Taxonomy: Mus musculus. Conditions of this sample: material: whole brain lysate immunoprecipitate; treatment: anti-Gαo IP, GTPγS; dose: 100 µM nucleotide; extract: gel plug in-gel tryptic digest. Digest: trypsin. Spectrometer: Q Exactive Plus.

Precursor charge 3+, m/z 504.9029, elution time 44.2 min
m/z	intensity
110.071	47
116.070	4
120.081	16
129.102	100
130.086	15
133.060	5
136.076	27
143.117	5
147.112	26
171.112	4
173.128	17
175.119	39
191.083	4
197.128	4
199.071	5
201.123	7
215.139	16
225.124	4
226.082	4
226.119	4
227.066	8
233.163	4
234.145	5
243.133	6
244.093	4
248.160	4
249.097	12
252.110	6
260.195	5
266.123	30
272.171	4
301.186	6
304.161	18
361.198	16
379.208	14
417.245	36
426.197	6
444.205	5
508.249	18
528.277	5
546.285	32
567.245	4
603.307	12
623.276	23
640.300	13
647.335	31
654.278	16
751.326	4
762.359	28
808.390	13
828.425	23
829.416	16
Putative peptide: HQLEDQDTEIER (high)
Mods: none; Bond coverage: 10 of 11; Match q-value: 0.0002; Protein match: Ras-specific guanine nucleotide-releasing factor 2 (Rasgrf2, P70392); Position in protein: 166-177; Order not fixed by the main ion series: H1-Q2
Fragment assignments:
| m/z | ion |
|---|---|
| 110.071 | immonium H |
| 175.119 | y1 |
| 215.139 | int. LE-28 |
| 225.124 | int. LE-18 |
| 243.133 | int. LE |
| 244.093 | int. DQ |
| 249.097 | b2-17 |
| 266.123 | b2 |
| 304.161 | y2 |
| 361.198 | b3-18 |
| 379.208 | b3 |
| 417.245 | y3 |
| 508.249 | b4 |
| 528.277 | y4-18 |
| 546.285 | y4 |
| 623.276 | b5 |
| 647.335 | y5 |
| 751.326 | b6 |
| 762.359 | y6 |